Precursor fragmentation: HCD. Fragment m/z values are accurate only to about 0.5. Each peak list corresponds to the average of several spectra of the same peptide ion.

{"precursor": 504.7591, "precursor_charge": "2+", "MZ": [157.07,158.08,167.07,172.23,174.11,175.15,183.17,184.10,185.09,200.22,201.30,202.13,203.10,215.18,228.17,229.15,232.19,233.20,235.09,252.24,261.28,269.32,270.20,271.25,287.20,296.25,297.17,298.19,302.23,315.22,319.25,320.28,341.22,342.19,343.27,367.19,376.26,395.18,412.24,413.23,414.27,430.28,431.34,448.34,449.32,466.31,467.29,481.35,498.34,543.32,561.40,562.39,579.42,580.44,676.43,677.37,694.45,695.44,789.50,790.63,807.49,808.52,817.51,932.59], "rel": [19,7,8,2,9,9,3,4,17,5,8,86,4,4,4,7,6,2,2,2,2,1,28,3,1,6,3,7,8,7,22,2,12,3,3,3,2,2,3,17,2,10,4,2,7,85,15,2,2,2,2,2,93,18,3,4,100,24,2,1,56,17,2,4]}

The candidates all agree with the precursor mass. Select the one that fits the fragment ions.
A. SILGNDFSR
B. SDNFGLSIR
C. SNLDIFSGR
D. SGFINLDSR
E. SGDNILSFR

Best fit: C
Matched b and y ions stand at 5 for A, 2 for B, 12 for C, 2 for D and 2 for E.

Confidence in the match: very strong
Identified fragments: 694.45 [y6], 579.42 [y5], 202.13 [b2], 466.31 [y4], 807.49 [y7], 695.44 [y6 iso1], 319.25 [y3], 580.44 [y5 iso1], 185.09 [b2-NH3], 808.52 [y7 iso1], 413.23 [b4-NH3], 467.29 [y4 iso1], 430.28 [b4], 175.15 [y1], 174.11 [a2], 302.23 [y3-NH3], 315.22 [b3], 449.32 [y4-NH3], 298.19 [b3-NH3], 232.19 [y2], 215.18 [y2-NH3], 677.37 [y6-NH3], 431.34 [b4 iso1], 184.10 [b2-H2O], 676.43 [y6-H2O], 412.24 [b4-H2O], 448.34 [y4-H2O], 817.51 [b8-NH3], 414.27 [b4-NH3 iso1], 789.50 [y7-H2O], 561.40 [y5-H2O], 543.32 [b5], 287.20 [a3]